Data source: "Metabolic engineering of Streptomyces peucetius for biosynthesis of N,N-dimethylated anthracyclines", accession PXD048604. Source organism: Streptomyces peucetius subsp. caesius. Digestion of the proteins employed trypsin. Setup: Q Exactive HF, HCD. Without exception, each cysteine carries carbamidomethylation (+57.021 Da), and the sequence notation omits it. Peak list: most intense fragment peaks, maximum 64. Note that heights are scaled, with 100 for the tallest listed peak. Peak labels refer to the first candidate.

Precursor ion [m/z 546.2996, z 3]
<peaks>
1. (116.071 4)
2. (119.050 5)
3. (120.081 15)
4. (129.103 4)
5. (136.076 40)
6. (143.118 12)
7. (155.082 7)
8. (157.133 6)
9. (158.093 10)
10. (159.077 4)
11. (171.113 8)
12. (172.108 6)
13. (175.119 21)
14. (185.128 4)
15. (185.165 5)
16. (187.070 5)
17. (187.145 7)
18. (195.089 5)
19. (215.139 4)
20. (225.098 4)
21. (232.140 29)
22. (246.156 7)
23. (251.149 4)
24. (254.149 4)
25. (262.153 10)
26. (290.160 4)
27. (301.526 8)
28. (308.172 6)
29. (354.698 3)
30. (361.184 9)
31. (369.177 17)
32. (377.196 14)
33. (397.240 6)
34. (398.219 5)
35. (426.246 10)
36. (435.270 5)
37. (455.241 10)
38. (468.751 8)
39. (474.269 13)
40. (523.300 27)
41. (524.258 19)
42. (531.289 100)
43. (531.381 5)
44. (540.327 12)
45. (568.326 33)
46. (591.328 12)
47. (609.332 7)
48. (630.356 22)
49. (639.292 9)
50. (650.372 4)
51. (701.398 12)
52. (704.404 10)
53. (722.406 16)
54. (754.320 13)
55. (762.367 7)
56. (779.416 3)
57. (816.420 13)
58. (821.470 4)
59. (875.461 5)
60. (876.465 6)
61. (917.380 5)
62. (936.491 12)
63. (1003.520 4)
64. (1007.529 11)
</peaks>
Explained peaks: 175.12 -> y1+, 232.14 -> y2+, 361.18 -> y3+, 474.27 -> y4+, 531.29 -> y5+, 630.36 -> y6+, 701.40 -> y7+, 816.42 -> y8+, 398.22 -> b3+, 455.24 -> b4+, 568.33 -> b5+, 722.41 -> b7+, 821.47 -> b8+, 936.49 -> b9+, 468.75 -> b9++, 1007.53 -> b10+, 158.09 -> y1-NH3+, 540.33 -> a5+, 143.12 -> int GL-CO, 155.08 -> int PG, 159.08 -> int DA-CO, 171.11 -> int GL, 187.07 -> int DA, 195.09 -> int HG, 251.15 -> int LH, 254.15 -> int PGV, 308.17 -> int LHG, 369.18 -> int PGVD, 120.08 -> imm. F
Candidate peptides:
#1 FLHGLPGVDAVGLEGR 99%
Mods: none
Elemental formula: C74H117N21O21
Theoretical neutral mass: 1635.8733 Da
Error: +2.2 ppm
Cleavages seen: 12 of 15
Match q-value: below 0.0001
From protein: Deoxyribose-phosphate aldolase (deoC, A0ABY6IHY5)
Taxon: Streptomyces peucetius
Probably co-isolated: ALIHSSIYDDFMAR [z=3] - 185.13 -> b2+, 246.16 -> y2+, 377.20 -> y3+, 435.27 -> b4+, 639.29 -> y5+, 754.32 -> y6+, 917.38 -> y7+